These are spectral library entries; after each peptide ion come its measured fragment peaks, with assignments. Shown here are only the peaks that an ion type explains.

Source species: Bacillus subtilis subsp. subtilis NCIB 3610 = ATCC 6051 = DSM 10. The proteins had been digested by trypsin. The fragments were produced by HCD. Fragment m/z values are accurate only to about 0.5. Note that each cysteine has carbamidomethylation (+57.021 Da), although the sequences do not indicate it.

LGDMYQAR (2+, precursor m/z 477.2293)
246.13 : 12 "y2"
286.18 : 37 "b3"
374.19 : 19 "y3"
537.24 : 50 "y4"
538.20 : 13 "y4 13C"
668.21 : 46 "y5"
669.25 : 9 "y5 13C"
783.18 : 42 "y6"
784.26 : 13 "y6 13C"
840.26 : 100 "y7"
841.36 : 29 "y7 13C"
Conf.: confident, 99%

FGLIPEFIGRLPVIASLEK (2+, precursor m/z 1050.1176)
205.11 : 15 "b2"
258.07 : 19 "y2-H2O"
276.06 : 15 "y2"
318.19 : 100 "b3"
389.15 : 8 "y3"
403.17 : 27 "a4"
431.20 : 13 "b4"
476.17 : 17 "y4"
547.16 : 15 "y5"
548.24 : 7 "y5 13C"
826.14 : 9 "y15-H2O 2+"
835.39 : 73 "y15 2+"
856.38 : 9 "y8"
892.02 : 19 "y16 2+"
1182.64 : 6 "y11"
Conf.: confident, 99%